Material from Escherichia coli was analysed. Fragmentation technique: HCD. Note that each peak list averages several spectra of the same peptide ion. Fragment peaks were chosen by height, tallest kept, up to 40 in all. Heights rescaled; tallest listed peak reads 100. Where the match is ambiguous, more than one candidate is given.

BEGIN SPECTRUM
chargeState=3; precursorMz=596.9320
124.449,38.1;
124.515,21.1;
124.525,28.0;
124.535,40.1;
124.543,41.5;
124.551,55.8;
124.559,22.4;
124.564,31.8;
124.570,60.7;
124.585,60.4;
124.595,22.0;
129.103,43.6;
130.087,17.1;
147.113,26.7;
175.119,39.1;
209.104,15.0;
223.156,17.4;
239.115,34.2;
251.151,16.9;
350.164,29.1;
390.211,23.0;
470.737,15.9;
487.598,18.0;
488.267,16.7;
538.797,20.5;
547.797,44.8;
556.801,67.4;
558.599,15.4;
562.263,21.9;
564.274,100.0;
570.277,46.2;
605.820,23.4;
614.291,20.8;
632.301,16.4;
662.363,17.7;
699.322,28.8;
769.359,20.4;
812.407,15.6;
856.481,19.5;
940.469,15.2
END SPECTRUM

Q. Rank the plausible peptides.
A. RFEEHLQH(+79.97)EAQER
Match confidence: 99%
Competing matches: nothing close

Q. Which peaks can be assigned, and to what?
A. [(175.12, "y_1+ +R"), (632.30, "y_5+"), (562.26, "b_4+"), (699.32, "b_5+ +H"), (350.16, "b_5++"), (812.41, "b_6+ +L"), (940.47, "b_7+ +Q"), (470.74, "b_7++"), (564.27, "precursor-H3PO4+++")]

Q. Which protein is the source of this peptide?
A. Universal stress protein UP12 (uspG, P39177), residues 57 to 69.

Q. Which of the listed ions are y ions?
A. y1 and y5.